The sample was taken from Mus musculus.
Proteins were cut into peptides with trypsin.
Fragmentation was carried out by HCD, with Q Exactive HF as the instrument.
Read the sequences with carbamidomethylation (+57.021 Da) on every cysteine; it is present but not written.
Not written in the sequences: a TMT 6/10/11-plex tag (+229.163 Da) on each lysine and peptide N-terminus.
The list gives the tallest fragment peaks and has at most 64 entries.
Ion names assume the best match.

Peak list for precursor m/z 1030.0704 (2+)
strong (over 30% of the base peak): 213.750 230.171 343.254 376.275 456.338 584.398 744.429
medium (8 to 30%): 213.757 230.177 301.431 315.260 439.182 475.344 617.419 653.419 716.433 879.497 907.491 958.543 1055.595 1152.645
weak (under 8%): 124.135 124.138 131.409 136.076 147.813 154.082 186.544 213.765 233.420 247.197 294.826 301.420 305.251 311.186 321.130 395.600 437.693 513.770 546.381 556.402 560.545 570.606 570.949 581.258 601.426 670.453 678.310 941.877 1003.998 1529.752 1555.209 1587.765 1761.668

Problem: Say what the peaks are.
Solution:
  376.275 y1 +K
  475.344 y2 +V
  546.381 y3 +A
  617.419 y4 +A
  958.543 y7 +PED
  1055.595 y8 +P
  1152.645 y9 +P
  343.254 b1 +L
  456.338 b2 +L
  584.398 b3 +Q
  744.429 b4 +C
  907.491 b5 +Y
  315.260 a1
  556.402 a3
  716.433 a4
  879.497 a5
  439.182 internal-PPED
  581.258 internal-PPEDAA
  136.076 Imm-Y
  230.171 whole tag

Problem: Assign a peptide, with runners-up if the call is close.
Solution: LLQCYPPPEDAAVK
Certainty: 99%

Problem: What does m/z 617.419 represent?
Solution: mz=617.419; ion=y4; description=the last 4 residues (AAVK), charge 1+

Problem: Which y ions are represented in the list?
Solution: y1, y2, y3, y4, y7, y8 and y9.

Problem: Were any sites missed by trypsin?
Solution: None present.

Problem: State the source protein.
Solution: AP-2 complex subunit alpha-1 (Ap2a1, P17426), residues 264 to 277.